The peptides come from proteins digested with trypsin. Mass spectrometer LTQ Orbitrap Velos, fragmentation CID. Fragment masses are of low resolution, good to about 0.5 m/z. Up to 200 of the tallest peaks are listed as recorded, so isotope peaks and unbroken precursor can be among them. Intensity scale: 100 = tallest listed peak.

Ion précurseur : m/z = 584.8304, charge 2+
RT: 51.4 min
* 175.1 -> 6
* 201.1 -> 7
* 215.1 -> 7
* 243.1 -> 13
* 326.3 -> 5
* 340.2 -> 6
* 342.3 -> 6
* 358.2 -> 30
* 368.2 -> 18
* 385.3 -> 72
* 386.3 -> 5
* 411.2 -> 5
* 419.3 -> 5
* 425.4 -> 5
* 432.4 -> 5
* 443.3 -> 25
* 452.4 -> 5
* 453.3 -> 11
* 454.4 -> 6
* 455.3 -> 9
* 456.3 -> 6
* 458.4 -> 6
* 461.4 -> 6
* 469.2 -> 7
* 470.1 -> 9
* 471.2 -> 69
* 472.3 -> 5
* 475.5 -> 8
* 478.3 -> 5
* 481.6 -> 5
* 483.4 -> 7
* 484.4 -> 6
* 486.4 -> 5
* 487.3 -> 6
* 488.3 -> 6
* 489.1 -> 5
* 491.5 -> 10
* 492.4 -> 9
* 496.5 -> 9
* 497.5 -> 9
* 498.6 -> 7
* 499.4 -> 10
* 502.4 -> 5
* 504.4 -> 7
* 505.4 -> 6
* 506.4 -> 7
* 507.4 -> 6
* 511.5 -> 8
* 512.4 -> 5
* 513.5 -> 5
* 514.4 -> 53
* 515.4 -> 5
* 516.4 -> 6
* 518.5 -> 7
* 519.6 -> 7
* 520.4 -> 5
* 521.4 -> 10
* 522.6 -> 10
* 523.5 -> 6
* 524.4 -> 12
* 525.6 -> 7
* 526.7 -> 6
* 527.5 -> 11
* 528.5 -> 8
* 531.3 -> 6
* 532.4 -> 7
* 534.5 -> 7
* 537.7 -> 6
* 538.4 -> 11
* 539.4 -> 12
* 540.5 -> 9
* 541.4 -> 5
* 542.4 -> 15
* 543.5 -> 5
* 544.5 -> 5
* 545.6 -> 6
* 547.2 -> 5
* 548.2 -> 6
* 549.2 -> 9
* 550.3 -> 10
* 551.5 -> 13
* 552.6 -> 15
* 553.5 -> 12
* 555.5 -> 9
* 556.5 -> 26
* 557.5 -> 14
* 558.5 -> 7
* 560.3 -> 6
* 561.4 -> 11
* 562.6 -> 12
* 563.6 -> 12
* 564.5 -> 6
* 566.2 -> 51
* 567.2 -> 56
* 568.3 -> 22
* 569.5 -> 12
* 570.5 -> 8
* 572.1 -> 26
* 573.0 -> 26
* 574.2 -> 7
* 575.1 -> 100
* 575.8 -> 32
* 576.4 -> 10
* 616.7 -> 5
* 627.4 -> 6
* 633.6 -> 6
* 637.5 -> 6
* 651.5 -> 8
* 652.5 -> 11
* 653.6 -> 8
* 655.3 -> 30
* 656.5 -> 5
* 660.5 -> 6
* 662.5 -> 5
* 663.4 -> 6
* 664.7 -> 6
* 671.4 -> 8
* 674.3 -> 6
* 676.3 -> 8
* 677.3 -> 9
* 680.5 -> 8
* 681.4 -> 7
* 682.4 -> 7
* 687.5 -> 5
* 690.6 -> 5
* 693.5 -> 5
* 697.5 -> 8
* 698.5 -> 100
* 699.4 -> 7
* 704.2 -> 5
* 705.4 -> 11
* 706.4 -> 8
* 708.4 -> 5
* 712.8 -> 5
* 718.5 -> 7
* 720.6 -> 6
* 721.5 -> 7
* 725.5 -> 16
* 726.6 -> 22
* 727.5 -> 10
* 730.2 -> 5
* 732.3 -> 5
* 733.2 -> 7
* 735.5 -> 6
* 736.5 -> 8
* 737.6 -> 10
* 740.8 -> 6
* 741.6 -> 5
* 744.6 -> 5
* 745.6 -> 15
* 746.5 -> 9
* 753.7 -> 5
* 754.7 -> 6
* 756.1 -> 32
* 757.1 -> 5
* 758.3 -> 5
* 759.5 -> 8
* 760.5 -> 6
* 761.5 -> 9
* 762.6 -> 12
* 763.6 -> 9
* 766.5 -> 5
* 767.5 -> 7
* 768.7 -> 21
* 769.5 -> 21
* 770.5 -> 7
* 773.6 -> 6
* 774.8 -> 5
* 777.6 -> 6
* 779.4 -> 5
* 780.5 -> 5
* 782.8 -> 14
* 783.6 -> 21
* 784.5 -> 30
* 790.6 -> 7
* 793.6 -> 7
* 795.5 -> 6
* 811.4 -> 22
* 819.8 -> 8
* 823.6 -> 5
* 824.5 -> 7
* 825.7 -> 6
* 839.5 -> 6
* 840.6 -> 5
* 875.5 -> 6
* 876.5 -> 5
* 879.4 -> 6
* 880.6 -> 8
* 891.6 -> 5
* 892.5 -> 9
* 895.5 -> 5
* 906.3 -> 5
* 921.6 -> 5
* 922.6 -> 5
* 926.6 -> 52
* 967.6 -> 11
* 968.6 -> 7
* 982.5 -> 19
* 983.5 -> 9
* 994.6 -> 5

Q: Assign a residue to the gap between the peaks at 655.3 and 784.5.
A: They sit 129.2 apart, and that matches glutamate (E) (residue mass 129.0).

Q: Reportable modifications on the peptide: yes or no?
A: Modifications to report: none.

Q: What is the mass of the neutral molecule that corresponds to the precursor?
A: The expression (m/z − 1.00728) × 2 evaluates to 1167.646 Da.

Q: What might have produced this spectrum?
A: IEDIIAEPIR
Probability: 0.99

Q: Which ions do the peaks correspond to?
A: 175.1 (y1 +R) | 385.3 (y3 +PI) | 514.4 (y4 +E) | 698.5 (y6 +IA) | 926.6 (y8 +DI) | 243.1 (b2 +IE) | 358.2 (b3 +D) | 471.2 (b4 +I) | 655.3 (b6 +IA) | 784.5 (b7 +E) | 994.6 (b9 +PI) | 368.2 (y3-NH3) | 340.2 (b3-H2O) | 453.3 (b4-H2O) | 443.3 (a4) | 575.8 (parent-H2O++) | 386.3 (y3 13C) | 472.3 (b4 13C) | 515.4 (y4 13C) | 699.4 (y6 13C)

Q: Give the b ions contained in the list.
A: b2, b3, b4, b6, b7 and b9.

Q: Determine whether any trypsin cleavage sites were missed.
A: There are none.

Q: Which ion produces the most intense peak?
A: The identity of the m/z 698.5 peak is y6: the last 6 residues (IAEPIR), charge 1+.